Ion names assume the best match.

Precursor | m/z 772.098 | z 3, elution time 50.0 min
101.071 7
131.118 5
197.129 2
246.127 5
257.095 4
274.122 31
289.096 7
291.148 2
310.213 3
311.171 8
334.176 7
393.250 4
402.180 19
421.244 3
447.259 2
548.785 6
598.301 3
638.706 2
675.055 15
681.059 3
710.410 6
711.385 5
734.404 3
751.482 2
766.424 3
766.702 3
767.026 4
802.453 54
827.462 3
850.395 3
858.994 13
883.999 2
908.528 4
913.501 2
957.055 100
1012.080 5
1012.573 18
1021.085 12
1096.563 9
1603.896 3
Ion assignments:
m/z 751.482: y6
m/z 710.410: y12++
m/z 1603.896: y14
m/z 802.453: y14++
m/z 858.994: y15++
m/z 908.528: y16++
m/z 957.055: y17++
m/z 1021.085: y18++
m/z 681.059: y18+++
m/z 734.404: y19+++
m/z 274.122: b2
m/z 402.180: b3
m/z 598.301: b5
m/z 711.385: b6
m/z 1012.080: y18-H2O++
m/z 1012.573: y18-NH3++
m/z 246.127: a2
m/z 766.424: prec-NH3+++
m/z 197.129: int PV
m/z 289.096: int C(cam)Q
m/z 310.213: int PVL
m/z 101.071: Q immonium
Best candidate: LC(cam)QPVLPSPAC(cam)QLVLHQILK (prob. 90%)
Formula: C104H176N28O27S2; Neutral mass: 2313.272 Da; Residues whose order the peaks leave open: P7-S8, P9-V14, L15-K20

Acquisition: Which fragmentation method? HCD. Source: synthetic peptides.